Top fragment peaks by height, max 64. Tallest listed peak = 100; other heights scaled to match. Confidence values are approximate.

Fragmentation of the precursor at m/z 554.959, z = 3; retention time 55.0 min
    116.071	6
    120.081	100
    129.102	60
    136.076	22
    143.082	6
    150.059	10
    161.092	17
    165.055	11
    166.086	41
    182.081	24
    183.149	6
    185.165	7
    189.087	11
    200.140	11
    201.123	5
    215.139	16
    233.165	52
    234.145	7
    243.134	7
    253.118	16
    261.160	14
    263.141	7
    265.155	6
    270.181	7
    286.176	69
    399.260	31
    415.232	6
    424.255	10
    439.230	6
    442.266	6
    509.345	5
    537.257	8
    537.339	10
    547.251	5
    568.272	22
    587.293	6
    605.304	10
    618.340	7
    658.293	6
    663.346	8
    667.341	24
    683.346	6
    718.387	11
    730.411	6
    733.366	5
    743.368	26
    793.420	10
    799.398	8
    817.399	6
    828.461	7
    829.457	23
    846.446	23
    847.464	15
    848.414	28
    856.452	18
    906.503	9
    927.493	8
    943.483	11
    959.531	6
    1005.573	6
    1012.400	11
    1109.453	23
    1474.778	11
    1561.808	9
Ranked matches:
1) TSNFAHVIFQNVAKS, good, 90%
Modifications: none
Calculated monoisotopic mass: 1661.8526 Da
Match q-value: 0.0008
Taxon: Homo sapiens
Residues whose order the peaks leave open: N3-H6, F9-A13, K14-S15
Labelled peaks: 120.081 = imm. F | 161.092 = a2 | 189.087 = b2 | 234.145 = y2 | 658.293 = b6 | 793.420 = y7 | 906.503 = y8 | 1005.573 = y9 | 1474.778 = y13 | 1561.808 = y14

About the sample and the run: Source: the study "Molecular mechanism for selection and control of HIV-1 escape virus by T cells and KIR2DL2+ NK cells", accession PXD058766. The study's record names Homo sapiens and Human immunodeficiency virus 1. The study examines how HLA-C*12:02-restricted CD8+ T cells select an HIV-1 Pol escape mutant (PolV472A) and how KIR2DL2+ NK cells recognise cells infected with it. HLA class I immunopeptidomes were profiled from CD4.221-C*12:02 cells infected with wild-type NL4-3 or the PolV472A mutant virus, each sample split into odd and even HPLC fraction pools. Sample details: strain: CD4.221-C*12:02; material: B lymphoblastoid cells; treatment: HIV-1 NL4-3 PolV472A infection; genotype: virus Pol V472A mutant; time: 3 days post infection; extract: HLA class I peptides (W6/32 immunoprecipitation); fraction: odd fraction pool. Enzyme: none (no digestion step). Recorded on Q Exactive HF.